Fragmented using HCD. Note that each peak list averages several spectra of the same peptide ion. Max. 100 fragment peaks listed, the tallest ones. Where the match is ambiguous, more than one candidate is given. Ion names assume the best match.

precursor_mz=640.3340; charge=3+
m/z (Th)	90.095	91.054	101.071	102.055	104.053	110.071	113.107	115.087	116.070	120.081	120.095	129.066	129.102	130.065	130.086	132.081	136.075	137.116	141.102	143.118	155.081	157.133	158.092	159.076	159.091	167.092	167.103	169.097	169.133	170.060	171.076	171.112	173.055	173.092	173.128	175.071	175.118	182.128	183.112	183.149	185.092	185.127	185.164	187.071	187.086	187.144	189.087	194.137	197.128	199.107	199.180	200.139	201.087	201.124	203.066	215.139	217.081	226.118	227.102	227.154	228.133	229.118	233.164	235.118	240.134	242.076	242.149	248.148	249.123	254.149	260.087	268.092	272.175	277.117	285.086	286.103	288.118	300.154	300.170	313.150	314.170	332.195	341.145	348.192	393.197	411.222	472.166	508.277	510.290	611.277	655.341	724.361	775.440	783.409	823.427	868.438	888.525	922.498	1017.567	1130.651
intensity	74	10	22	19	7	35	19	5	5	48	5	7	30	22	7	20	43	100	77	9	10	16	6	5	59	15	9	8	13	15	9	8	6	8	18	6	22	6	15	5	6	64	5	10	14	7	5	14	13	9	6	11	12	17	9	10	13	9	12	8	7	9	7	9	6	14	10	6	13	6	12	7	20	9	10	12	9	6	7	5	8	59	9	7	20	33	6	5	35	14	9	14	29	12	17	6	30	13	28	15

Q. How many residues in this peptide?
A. It has 16 residues.

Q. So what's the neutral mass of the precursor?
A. 1917.980 Da. Working: subtract the proton mass 1.00728 from the m/z, then multiply by 3.

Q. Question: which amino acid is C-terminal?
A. Arginine, written R.

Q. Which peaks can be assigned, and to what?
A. 185.127 = y1+; 314.170 = y2+; 411.222 = y3+; 510.290 = y4+; 775.440 = y6+; 888.525 = y7+; 1017.567 = y8+; 1130.651 = y9+; 300.170 = b2+; 272.175 = a2+; 288.118 = internal TDA; 300.154 = internal DAL; 508.277 = internal ELK[Label:13C(6)15N(2)]E; 102.055 = E immonium; 159.091 = W immonium

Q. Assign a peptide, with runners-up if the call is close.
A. IWDSTDALELK[Label:13C(6)15N(2)]EVPER[Label:13C(6)15N(4)]
Estimated confidence: confident